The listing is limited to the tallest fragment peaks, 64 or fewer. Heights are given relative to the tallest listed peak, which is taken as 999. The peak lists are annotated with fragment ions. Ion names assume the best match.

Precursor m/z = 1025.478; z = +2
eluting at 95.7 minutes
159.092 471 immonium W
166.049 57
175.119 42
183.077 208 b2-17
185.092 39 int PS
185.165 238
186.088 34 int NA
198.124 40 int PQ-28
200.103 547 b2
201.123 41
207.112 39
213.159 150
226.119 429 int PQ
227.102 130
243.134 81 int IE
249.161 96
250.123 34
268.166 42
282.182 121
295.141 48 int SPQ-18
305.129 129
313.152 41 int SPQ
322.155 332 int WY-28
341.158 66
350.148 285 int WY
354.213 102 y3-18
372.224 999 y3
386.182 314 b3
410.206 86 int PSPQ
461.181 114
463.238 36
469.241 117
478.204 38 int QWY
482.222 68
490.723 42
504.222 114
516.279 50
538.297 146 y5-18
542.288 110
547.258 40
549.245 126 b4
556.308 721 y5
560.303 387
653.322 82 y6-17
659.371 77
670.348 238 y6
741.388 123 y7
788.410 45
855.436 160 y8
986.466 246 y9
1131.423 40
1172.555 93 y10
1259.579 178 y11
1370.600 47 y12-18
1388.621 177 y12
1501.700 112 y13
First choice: AQWYIESWMNANPSPQK (confident, 99%)
Elemental formula: C93H132N24O27S
Monoisotopic mass: 2048.9414 Da
Intensity explained: 73%
Bonds covered: 12 of 16
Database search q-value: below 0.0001
From protein: Heparinase II/III-like family protein (BG04_3375, A0A0B6AMV6)
Precursor neutral mass: 2048.941 Da
Order not fixed by the main ion series: A1-Q2, P13-S14, P15-K17

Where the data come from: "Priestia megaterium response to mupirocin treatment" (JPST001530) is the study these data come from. Derived from Priestia megaterium NBRC 15308 = ATCC 14581. The study examines the expression of two isoleucyl-tRNA synthetase genes (ileS1, constitutive; ileS2, stress-induced and conferring mupirocin resistance) in Priestia megaterium. Cells were grown under control conditions and with mupirocin, and their proteomes were analysed. Digestion enzyme: trypsin. Measurements were performed with Q Exactive as the instrument.